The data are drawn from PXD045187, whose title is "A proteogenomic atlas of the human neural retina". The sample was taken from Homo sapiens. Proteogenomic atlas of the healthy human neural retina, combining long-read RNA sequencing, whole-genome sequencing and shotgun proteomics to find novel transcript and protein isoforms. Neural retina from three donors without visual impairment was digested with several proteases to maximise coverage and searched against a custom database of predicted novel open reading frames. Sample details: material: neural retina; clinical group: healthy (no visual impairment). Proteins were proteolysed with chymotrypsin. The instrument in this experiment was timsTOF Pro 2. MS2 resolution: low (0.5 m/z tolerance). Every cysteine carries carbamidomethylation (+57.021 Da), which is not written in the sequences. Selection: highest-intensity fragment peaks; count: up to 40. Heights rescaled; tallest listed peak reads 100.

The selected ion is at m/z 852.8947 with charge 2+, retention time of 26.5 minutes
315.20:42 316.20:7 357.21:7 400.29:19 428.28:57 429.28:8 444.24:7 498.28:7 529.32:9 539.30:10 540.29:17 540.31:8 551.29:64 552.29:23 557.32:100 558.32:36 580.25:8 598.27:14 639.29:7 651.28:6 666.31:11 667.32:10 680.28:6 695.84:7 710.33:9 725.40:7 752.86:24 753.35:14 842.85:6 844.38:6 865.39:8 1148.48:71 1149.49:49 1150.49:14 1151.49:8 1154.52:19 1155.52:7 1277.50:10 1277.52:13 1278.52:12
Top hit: SLNIEPADQADPCKF
Reliability: secure, 99%
Calculated monoisotopic mass: 1703.7825 Da; Measured neutral mass: 1703.775 Da; Residues whose order the peaks leave open: S1-L2, P6-A7, Q9-A10, P12-F15
Fragment ions: [(551.29, "y4"), (666.31, "y5"), (865.39, "y7"), (1148.48, "y10"), (1277.52, "y11"), (639.29, "y11^2"), (695.84, "y12^2"), (752.86, "y13^2"), (315.20, "b3"), (428.28, "b4"), (557.32, "b5"), (725.40, "b7"), (1154.52, "b11"), (539.30, "b5-18"), (540.29, "b5-17"), (400.29, "a4"), (529.32, "a5"), (429.28, "b4 13C"), (552.29, "y4 13C"), (558.32, "b5 13C"), (1149.49, "y10 13C"), (1155.52, "b11 13C"), (1278.52, "y11 13C")]